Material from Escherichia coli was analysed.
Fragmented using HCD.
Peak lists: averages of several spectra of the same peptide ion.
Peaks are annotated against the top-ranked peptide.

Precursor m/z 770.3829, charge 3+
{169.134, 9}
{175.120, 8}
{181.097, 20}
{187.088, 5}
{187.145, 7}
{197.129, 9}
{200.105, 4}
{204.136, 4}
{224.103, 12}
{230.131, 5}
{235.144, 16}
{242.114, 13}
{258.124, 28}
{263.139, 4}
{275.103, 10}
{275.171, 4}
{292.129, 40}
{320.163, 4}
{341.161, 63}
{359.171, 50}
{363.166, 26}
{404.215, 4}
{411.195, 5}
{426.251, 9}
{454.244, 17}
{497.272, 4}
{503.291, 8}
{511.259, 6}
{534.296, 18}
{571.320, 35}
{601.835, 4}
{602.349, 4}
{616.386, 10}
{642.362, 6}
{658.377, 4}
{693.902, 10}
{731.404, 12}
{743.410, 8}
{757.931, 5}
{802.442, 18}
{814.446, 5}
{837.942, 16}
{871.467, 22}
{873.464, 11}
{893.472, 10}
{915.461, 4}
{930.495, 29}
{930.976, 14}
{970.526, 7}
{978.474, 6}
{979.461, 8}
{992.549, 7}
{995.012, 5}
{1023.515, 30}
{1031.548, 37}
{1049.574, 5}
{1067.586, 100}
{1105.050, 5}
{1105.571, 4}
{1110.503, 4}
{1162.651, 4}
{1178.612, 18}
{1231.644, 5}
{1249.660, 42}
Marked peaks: y1 = 175.12 | y10++ = 601.84 | y11++ = 658.38 | y12++ = 693.90 | y13++ = 757.93 | y14++ = 837.94 | y15++ = 873.46 | y16++ = 930.98 | b2 = 263.14 | b3 = 320.16 | a2 = 235.14
Top hit: VYGEN(deam)AC(cam)QALFQSRPEAIVR (very likely)
Elemental formula: C100H157N29O32S | Calculated monoisotopic mass: 2308.1270 Da | Explained intensity: 10% | Order not shown by the fragments: V1-Y2, F11-V19